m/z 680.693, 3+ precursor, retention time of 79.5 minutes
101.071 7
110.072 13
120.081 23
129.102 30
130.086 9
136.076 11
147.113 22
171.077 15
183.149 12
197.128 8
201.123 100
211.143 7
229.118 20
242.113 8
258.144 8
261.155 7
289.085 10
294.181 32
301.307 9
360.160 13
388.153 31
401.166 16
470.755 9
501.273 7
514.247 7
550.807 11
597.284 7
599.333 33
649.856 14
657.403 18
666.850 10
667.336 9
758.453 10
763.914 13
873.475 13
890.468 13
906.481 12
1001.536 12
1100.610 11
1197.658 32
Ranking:
1) DLN(deam)GIDLTPVQDTPVASRK 95%
Modified residues: deamidation on N3; Intensity explained: 63%; Organism: Mus musculus; Precursor neutral mass: 2039.057 Da; Residues whose order the peaks leave open: D1-L2, N3-G4, D6-L7, P14-R18
Ion assignments: 147.11 y1+; 657.40 y6+; 758.45 y7+; 873.48 y8+; 1001.54 y9+; 501.27 y9++; 1100.61 y10+; 550.81 y10++; 1197.66 y11+; 599.33 y11++; 649.86 y12++; 763.91 y14++; 906.48 y17++; 229.12 b2+; 401.17 b4+; 514.25 b5+; 129.10 y1-H2O+; 130.09 y1-NH3+; 201.12 a2+; 197.13 int(PV); 258.14 int(VAS); 101.07 immonium Q

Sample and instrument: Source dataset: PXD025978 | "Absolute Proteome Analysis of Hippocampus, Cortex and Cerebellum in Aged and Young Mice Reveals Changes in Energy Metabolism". The sample under study is from Mus musculus. Sample details: strain: C57BL/10J; extract: SDS lysate, MED FASP LysC and trypsin digest. Peptides were produced with trypsin as the protease. Spectra were acquired by HCD fragmentation; the instrument was Q Exactive HF.